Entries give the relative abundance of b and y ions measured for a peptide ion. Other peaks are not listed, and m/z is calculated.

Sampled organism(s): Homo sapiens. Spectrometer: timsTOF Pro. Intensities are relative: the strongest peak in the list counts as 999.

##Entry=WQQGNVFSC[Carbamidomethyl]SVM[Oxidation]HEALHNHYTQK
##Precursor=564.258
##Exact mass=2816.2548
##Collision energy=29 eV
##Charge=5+
#Ion m/z,I,assignment
315.15,500,b2
443.20,287,b3
464.23,744,y7++
500.23,531,b4
539.28,558,y4
556.29,632,y9++
614.27,733,b5
676.34,516,y5
689.34,872,y11++
713.34,935,b6
762.85,484,y12++
790.38,999,y6
812.39,414,y13++
855.90,505,y14++
927.44,531,y7
935.92,303,y15++
979.44,383,y16++
1040.53,452,y8
1071.47,372,b18++
1111.56,250,y9

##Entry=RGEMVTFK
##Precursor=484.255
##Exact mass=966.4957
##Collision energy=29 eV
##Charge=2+
#Ion m/z,I,assignment
294.18,329,y2
343.17,337,b3
395.23,674,y3
474.21,285,b4
573.28,999,b5
674.33,959,b6
811.40,314,y7
821.40,629,b7

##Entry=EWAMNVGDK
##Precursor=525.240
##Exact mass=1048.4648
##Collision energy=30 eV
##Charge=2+
#Ion m/z,I,assignment
319.16,876,y3
418.23,999,y4
532.27,821,y5
663.31,999,y6
734.35,876,y7

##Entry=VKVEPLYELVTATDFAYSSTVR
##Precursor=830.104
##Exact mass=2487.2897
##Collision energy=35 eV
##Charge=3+
#Ion m/z,I,assignment
456.28,747,b4
573.77,999,y10++
585.84,999,b10++
636.37,739,b11++
712.36,839,y6
779.92,781,b14++
783.40,722,y7
829.48,479,b7
958.52,344,b8
1045.49,428,y9
1081.54,672,y19++
1146.54,621,y10

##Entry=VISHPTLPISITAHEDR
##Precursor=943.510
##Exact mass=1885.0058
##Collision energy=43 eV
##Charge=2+
#Ion m/z,I,assignment
437.25,999,b4
534.30,298,b5
556.25,392,y4
627.28,136,y5
635.35,675,b6
748.44,419,b7
928.45,471,y8
1138.59,356,y10
1449.77,340,y13

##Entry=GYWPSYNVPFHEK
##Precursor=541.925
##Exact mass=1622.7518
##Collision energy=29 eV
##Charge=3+
#Ion m/z,I,assignment
276.16,809,y2
329.17,830,y5++
407.17,415,b3
413.21,999,y3
504.22,725,b4
560.28,661,y4
609.30,148,y10++
657.34,654,y5
756.40,788,y6
870.45,760,y7
1033.51,443,y8
1120.54,338,y9
1217.59,492,y10

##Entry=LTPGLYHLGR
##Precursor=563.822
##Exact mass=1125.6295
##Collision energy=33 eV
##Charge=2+
#Ion m/z,I,assignment
345.22,692,y3
482.28,521,y4
482.30,361,b5
645.35,327,y5
645.36,346,b6
758.43,443,y6
815.45,999,y7
895.50,163,b8
912.51,906,y8
1013.55,280,y9

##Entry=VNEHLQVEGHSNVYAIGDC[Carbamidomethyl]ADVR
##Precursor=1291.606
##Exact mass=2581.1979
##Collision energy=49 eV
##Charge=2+
#Ion m/z,I,assignment
620.28,999,y5
792.33,571,y7
976.45,571,y9
1006.50,285,b9
1143.55,666,b10
1443.70,266,b13

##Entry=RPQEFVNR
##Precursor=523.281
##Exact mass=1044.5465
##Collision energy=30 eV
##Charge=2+
#Ion m/z,I,assignment
289.16,92,y2
388.23,833,y3
511.26,999,b4
535.30,721,y4
658.33,916,b5
757.40,231,b6
792.40,574,y6
871.44,601,b7
889.45,870,y7

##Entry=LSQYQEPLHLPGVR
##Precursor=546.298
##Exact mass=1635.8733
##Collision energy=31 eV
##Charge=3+
#Ion m/z,I,assignment
331.21,266,y3
339.71,301,y6++
428.26,999,y4
444.77,295,y8++
509.30,483,y9++
541.35,304,y5
573.32,323,y10++
620.30,269,b5
654.86,285,y11++
678.40,647,y6
718.89,420,y12++
762.40,307,y13++
791.49,266,y7
888.54,560,y8
1017.58,224,y9
1096.54,266,b9
1145.64,224,y10
1308.71,192,y11

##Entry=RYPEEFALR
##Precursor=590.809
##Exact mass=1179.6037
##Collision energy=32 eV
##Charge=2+
#Ion m/z,I,assignment
546.27,362,b4
635.35,491,y5
822.38,322,b6
861.45,483,y7
893.42,693,b7
1006.50,999,b8
1024.51,749,y8

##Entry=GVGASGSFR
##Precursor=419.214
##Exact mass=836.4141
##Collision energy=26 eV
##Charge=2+
#Ion m/z,I,assignment
409.22,203,y3
466.24,83,y4
553.27,358,y5
624.31,176,y6
663.31,184,b8
681.33,999,y7
780.40,85,y8

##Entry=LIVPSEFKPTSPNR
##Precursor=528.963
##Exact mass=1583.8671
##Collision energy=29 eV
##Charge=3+
#Ion m/z,I,assignment
227.18,86,b2
326.24,103,b3
386.21,112,y3
400.22,89,y7++
473.25,133,y4
574.29,86,y5
581.80,93,y10++
630.32,352,y11++
671.35,999,y6
679.86,77,y12++
736.40,188,y13++
799.44,164,y7
946.51,156,y8
1075.55,87,y9
1162.59,95,y10
1259.64,98,y11

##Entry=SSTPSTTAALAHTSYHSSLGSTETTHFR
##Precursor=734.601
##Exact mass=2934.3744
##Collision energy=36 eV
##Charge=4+
#Ion m/z,I,assignment
459.25,150,y3
560.29,802,y4
661.34,530,y5
790.38,82,y6
804.37,999,b9
855.40,571,y15++
891.43,503,y7
905.92,979,y16++
974.45,788,y17++
978.46,537,y8
979.47,163,b20++
1009.97,686,y18++
1035.49,415,y9
1102.03,544,y20++
1125.55,320,b12
1137.55,156,y21++
1188.07,462,y22++
1322.63,251,y12